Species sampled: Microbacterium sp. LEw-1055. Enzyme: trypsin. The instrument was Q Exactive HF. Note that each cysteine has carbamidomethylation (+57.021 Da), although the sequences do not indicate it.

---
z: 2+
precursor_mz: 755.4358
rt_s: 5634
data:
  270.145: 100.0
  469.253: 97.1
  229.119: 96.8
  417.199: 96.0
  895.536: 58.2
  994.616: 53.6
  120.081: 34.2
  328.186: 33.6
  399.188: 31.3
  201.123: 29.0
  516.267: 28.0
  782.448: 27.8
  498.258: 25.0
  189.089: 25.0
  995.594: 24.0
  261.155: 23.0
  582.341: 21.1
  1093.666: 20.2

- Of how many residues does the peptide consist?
  It has 15 residues.

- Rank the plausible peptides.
  STVEVVLTVLHAGGK (prob. 99%)

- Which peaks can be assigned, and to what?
  270.15 -> b3-H2O; 469.25 -> y5; 229.12 -> int. VE; 417.20 -> b4; 895.54 -> y9; 994.62 -> y10; 328.19 -> int. VEV; 399.19 -> b4-H2O; 201.12 -> int. TV; 516.27 -> b5; 782.45 -> y8; 498.26 -> b5-H2O; 189.09 -> b2; 261.16 -> y3; 582.34 -> y6; 1093.67 -> y11

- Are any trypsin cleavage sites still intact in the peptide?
  No site was missed.

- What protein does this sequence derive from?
  DNA gyrase subunit B (gyrB, A0A4Y3QPB6, Microbacterium testaceum), residues 109 to 123.